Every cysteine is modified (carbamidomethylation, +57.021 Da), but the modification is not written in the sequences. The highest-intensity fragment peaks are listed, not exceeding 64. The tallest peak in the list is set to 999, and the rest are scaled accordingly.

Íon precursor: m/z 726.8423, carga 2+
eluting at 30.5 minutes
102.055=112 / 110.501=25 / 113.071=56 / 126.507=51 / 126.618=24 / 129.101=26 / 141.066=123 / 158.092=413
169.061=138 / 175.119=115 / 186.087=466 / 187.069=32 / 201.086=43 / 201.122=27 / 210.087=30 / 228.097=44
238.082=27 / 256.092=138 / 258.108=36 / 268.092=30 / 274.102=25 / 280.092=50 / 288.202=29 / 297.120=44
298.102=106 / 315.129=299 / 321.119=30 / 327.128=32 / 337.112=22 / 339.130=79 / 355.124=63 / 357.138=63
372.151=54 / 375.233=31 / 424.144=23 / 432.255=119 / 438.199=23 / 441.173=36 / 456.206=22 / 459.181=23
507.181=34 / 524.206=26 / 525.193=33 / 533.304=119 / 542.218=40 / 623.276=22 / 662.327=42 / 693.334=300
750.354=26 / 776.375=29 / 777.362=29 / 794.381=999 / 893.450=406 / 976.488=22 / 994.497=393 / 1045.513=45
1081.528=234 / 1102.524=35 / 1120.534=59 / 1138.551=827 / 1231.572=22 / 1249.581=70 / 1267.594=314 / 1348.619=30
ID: NAEGSTVTCTGSIR (confidence 0.99)
Explained intensity: 85%
Bonds covered: 12 of 13
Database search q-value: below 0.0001
Protein: Phospholipid phosphatase-related protein type 4 (Plppr4, Q7TME0)
Residues: 597-610
Organism: Mus musculus
Neutral mass: 1451.670 Da
Order not shown by the fragments: N1-A2
Peak identities:
102.055=112 "Imm-E" / 110.501=25 "unassigned" / 113.071=56 "unassigned" / 126.507=51 "unassigned" / 126.618=24 "unassigned" / 129.101=26 "unassigned" / 141.066=123 "unassigned" / 158.092=413 "a2"
169.061=138 "b2-NH3" / 175.119=115 "y1" / 186.087=466 "b2" / 187.069=32 "int(EG)" / 201.086=43 "int(AE)" / 201.122=27 "int(TV)" / 210.087=30 "unassigned" / 228.097=44 "unassigned"
238.082=27 "unassigned" / 256.092=138 "int(EGS-H2O)" / 258.108=36 "int(AEG)" / 268.092=30 "unassigned" / 274.102=25 "int(EGS)" / 280.092=50 "unassigned" / 288.202=29 "y2" / 297.120=44 "b3-H2O"
298.102=106 "b3-NH3" / 315.129=299 "b3" / 321.119=30 "unassigned" / 327.128=32 "unassigned" / 337.112=22 "unassigned" / 339.130=79 "unassigned" / 355.124=63 "b4-NH3" / 357.138=63 "unassigned"
372.151=54 "b4" / 375.233=31 "y3" / 424.144=23 "unassigned" / 432.255=119 "y4" / 438.199=23 "unassigned" / 441.173=36 "b5-H2O" / 456.206=22 "unassigned" / 459.181=23 "b5"
507.181=34 "unassigned" / 524.206=26 "unassigned" / 525.193=33 "unassigned" / 533.304=119 "y5" / 542.218=40 "b6-H2O" / 623.276=22 "unassigned" / 662.327=42 "unassigned" / 693.334=300 "y6"
750.354=26 "unassigned" / 776.375=29 "y7-H2O" / 777.362=29 "y7-NH3" / 794.381=999 "y7" / 893.450=406 "y8" / 976.488=22 "y9-H2O" / 994.497=393 "y9" / 1045.513=45 "unassigned"
1081.528=234 "y10" / 1102.524=35 "unassigned" / 1120.534=59 "y11-H2O" / 1138.551=827 "y11" / 1231.572=22 "unassigned" / 1249.581=70 "y12-H2O" / 1267.594=314 "y12" / 1348.619=30 "unassigned"

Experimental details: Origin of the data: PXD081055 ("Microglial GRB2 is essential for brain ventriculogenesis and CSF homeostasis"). Species sampled: Mus musculus. Recorded for this sample: material: whole brain; genotype: wild type (Grb2 fl/fl control). Enzymatic digestion was performed using trypsin. How were the spectra acquired? On Q Exactive Plus, using HCD.